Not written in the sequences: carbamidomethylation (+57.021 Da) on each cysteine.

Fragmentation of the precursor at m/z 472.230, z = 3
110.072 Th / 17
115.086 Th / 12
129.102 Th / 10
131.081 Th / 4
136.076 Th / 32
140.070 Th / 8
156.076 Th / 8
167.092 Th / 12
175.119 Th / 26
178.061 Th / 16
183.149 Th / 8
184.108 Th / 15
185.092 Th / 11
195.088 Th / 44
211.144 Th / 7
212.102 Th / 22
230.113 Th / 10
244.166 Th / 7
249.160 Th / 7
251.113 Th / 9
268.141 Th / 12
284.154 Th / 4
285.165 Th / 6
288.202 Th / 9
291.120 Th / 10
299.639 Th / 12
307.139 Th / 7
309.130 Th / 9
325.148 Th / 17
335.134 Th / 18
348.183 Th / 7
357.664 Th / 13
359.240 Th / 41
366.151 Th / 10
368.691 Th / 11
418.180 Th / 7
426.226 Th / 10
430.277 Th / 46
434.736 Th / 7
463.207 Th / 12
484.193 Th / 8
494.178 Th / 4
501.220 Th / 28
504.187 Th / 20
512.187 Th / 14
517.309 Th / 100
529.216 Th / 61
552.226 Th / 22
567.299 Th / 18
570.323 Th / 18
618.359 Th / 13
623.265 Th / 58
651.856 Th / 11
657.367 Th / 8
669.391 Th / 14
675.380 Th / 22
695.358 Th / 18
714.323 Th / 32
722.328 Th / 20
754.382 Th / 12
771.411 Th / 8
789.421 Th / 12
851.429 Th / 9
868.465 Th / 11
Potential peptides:
  GHNGYPNGTSAALR [0.99]
PTMs: none | Protein match: Cold shock domain-containing protein E1 (CSDE1, O75534) | Organism: Homo sapiens | Precursor neutral mass: 1413.668 Da | Residues whose order the peaks leave open: G1-H2
Ion assignments:
110.072,imm(H)
136.076,imm(Y)
167.092,a2
175.119,y1
184.108,internal-PN-CO
195.088,b2
212.102,internal-PN
230.113,internal-SAA
288.202,y2
291.120,b3-H2O
309.130,b3
335.134,internal-NGY
359.240,y3
366.151,b4
430.277,y4
434.736,y9-H2O^2
501.220,a5
512.187,b5-NH3
517.309,y5
529.216,b5
618.359,y6
657.367,y7-H2O
675.380,y7
771.411,y8-H2O
789.421,y8
868.465,y9-H2O

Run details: The sample was sourced from Homo sapiens. The spectra were recorded with HCD fragmentation.